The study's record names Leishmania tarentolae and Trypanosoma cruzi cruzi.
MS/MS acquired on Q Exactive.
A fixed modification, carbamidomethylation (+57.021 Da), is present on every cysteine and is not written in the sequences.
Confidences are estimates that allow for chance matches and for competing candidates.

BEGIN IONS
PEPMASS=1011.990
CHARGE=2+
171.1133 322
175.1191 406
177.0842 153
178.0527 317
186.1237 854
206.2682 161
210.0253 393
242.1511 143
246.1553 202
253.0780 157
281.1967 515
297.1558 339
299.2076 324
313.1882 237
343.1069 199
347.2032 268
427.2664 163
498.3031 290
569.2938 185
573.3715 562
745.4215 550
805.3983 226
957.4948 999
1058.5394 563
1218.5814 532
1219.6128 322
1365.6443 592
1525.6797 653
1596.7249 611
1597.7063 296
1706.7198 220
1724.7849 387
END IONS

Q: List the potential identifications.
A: GKIQACFCTPDGDLITAR (99%)

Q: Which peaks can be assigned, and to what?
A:
175.1191 → y1
186.1237 → b2
242.1511 → internal-IQ
246.1553 → y2
281.1967 → b3-H2O
299.2076 → b3
313.1882 → internal-IQA
347.2032 → y3
427.2664 → b4
498.3031 → b5
573.3715 → y5
745.4215 → y7
805.3983 → b7
957.4948 → y9
1058.5394 → y10
1218.5814 → y11
1365.6443 → y12
1525.6797 → y13
1596.7249 → y14
1597.7063 → y14 iso1
1724.7849 → y15

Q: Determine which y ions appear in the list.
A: y1, y2, y3, y5, y7, y9, y10, y11, y12, y13, y14 and y15.